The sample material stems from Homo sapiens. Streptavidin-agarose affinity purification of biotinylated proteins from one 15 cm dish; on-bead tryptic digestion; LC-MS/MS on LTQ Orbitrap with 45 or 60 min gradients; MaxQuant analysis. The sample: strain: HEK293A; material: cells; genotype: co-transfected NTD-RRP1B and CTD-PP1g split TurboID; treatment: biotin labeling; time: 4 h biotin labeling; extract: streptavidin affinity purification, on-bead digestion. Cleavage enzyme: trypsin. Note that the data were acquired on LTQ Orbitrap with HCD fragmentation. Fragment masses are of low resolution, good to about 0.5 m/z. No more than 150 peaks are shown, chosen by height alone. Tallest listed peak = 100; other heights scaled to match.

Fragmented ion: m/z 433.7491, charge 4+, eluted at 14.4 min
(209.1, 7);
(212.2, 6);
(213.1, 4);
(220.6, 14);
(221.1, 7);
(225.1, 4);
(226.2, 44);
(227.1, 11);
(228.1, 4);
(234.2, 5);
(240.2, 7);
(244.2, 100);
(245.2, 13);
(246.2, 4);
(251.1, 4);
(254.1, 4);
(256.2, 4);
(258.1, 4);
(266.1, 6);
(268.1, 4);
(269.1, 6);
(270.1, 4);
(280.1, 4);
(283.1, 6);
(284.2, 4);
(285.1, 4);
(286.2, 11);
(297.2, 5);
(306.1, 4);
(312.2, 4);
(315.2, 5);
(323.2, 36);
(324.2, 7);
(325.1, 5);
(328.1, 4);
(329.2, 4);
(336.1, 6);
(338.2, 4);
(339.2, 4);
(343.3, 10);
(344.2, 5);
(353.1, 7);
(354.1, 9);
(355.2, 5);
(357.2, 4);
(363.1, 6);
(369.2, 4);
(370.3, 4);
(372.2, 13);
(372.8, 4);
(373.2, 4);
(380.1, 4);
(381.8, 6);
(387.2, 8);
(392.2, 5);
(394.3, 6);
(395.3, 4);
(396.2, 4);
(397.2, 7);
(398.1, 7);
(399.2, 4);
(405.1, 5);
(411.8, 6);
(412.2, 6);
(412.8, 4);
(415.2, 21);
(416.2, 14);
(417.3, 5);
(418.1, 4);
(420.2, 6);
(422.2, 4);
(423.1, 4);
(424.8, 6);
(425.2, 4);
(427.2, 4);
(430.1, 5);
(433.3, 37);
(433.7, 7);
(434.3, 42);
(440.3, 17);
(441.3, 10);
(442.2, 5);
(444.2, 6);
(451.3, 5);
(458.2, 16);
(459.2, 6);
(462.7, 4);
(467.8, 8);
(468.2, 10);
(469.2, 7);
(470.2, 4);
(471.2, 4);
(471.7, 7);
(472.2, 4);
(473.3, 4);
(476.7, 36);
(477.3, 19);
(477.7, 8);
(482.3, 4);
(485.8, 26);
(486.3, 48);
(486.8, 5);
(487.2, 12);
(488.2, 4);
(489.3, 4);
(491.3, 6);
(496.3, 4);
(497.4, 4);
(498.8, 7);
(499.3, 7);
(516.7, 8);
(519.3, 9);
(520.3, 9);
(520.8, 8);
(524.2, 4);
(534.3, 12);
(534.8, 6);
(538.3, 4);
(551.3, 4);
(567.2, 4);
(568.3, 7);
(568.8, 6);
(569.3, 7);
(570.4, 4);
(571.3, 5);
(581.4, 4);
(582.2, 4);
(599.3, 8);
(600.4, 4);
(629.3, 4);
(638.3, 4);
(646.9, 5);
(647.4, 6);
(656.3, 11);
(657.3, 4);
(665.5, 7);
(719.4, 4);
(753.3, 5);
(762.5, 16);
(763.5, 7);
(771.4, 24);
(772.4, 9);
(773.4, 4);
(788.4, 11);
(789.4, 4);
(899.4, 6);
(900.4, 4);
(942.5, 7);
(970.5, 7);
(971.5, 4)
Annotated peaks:
244.2,y2
343.3,y3
440.3,y4
220.6,y4++
665.5,y6
762.5,y7
286.2,b2
415.2,b3
486.3,b4
599.3,b5
656.3,b6
771.4,b7
970.5,b9
485.8,b9++
534.3,b10++
226.2,y2-H2O
468.2,b4-H2O
476.7,b9-H2O++
600.4,b5 M+1
657.3,b6 M+1
763.5,y7 M+1
772.4,b7 M+1
971.5,b9 M+1
Proposed peptides: {"EREALGDKAPPKPVPK": 0.99}
Chemical formula: C77H130N22O23
Share of listed intensity explained: 36%
Backbone bonds with an ion: 11 of 15
Source protein: Ribosome production factor 1 (RPF1, Q9H9Y2)
Location: 88-103